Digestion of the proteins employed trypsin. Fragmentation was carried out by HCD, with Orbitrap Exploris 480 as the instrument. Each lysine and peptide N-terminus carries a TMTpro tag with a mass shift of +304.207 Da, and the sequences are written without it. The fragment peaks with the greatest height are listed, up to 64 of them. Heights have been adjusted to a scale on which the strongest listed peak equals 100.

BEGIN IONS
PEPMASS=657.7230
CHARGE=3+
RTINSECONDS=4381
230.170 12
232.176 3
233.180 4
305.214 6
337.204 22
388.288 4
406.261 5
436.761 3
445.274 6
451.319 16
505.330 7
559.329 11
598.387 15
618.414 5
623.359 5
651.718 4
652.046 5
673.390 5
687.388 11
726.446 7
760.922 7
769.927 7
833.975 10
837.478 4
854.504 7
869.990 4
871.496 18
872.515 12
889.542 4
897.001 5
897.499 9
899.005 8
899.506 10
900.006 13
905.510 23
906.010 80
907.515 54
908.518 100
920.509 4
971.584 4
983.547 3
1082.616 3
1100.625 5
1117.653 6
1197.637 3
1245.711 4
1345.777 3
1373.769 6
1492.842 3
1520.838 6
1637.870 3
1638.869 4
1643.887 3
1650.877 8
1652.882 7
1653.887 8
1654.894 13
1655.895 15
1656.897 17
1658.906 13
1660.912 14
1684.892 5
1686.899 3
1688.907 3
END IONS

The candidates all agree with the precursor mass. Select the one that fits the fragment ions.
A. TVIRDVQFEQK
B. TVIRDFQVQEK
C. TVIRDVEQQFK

C

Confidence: almost certain
Matched peaks: intact tag = 305.214; b1 = 406.261; b5-NH3++ = 436.761; b5++ = 445.274; y1 = 451.319; b2 = 505.330; b7++ = 559.329; y2 = 598.387; b3 = 618.414; b8++ = 623.359; prec-H2O+++ = 651.718; prec-NH3+++ = 652.046; b9++ = 687.388; y3 = 726.446; b10++ = 760.922; y4-NH3 = 837.478; y4 = 854.504; b5-NH3 = 872.515; b5 = 889.542; b6-NH3 = 971.584; y5 = 983.547; y6 = 1082.616; b7-NH3 = 1100.625; b7 = 1117.653; y7 = 1197.637; b8 = 1245.711; a9 = 1345.777; b9 = 1373.769; a10 = 1492.842; b10 = 1520.838